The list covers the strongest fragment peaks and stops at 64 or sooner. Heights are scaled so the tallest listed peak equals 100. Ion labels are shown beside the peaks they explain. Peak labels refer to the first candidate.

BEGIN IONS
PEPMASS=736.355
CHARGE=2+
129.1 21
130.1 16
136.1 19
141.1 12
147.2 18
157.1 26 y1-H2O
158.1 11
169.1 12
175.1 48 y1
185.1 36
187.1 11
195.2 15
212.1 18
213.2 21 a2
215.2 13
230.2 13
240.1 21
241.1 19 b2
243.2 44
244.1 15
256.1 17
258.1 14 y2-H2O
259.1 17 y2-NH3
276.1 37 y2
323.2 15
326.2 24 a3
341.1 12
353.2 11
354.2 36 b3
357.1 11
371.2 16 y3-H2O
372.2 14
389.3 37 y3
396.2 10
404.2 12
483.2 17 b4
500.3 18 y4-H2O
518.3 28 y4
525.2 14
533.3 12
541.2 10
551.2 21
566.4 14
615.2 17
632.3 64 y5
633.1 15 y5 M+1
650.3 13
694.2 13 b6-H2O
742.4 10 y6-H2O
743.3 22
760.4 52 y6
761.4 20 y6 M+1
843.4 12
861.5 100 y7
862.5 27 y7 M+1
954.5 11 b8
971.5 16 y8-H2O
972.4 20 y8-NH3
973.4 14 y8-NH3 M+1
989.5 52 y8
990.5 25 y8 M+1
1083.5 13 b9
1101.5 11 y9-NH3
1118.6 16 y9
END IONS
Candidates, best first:
1. (-17.03)-QELEQTQNELTR - 0.99
Mods: ammonia loss on the N-terminus
Chemical formula: C60H98N18O25
Calculated mass: 1470.6951 Da
Taxon: Mus musculus
Measured neutral mass: 1470.695 Da
Order not shown by the fragments: Q1-E2

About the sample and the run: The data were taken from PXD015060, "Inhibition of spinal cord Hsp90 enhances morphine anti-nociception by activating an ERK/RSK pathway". Species sampled: Mus musculus. Recorded for this sample: material: spinal cord lysate; extract: SDS-PAGE gel slice, in-gel trypsin digest. Instrument | Orbitrap Fusion Lumos. MS2 resolution: low (0.5 m/z tolerance).